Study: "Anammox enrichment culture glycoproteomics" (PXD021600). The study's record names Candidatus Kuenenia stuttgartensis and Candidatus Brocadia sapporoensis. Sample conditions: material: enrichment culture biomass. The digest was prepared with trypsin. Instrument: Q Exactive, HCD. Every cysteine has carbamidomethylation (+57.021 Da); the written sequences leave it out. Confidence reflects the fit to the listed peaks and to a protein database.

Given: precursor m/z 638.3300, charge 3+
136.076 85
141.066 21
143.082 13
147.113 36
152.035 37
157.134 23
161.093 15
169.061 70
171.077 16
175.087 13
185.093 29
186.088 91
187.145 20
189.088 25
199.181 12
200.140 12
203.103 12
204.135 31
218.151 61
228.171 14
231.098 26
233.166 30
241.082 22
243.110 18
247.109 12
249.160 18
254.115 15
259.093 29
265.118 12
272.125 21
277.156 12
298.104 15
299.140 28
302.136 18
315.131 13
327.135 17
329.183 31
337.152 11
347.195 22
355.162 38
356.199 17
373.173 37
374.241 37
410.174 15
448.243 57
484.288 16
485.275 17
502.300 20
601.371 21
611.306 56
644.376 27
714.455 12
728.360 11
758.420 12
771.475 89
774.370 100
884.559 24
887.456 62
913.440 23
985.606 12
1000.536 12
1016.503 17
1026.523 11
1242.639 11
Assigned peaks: imm(Y) (136.076), y1 (147.113), b2-NH3 (169.061), b2 (186.088), y2-H2O (200.140), TE-CO internal (203.103), y2 (218.151), VK internal (228.171), TE internal (231.098), EE-H2O internal (241.082), NQ internal (243.110), YT-H2O internal (247.109), IY-CO internal (249.160), EE internal (259.093), YT internal (265.118), IY internal (277.156), b3-NH3 (298.104), YY-CO internal (299.140), TEA internal (302.136), b3 (315.131), YY internal (327.135), y3-H2O (329.183), y3 (347.195), y4 (448.243), KNQL internal (484.288), y5 (611.306), y6 (774.370), y7 (887.456), b8 (913.440), y8 (1000.536), b9 (1026.523), y10 (1242.639)
Best hit: GQEEVKNQLIYYTEAK (prob. 99%)
Formula: C85H133N21O29; Monoisotopic mass: 1911.9578 Da; Share of listed intensity explained: 58%; Backbone bonds with an ion: 11 of 15; Species: Kuenenia stuttgartiensis; Order not shown by the fragments: G1-Q2, E4-K6, N7-Q8
Further peaks fit a co-eluting peptide: STTTIGLVQGLGK, 2+, precursor 637.87. Ions: b2 (189.088), y2 (204.135), y4 (374.241), y5 (502.300), y6 (601.371), y7 (714.455), y8 (771.475), y9 (884.559), y10 (985.606)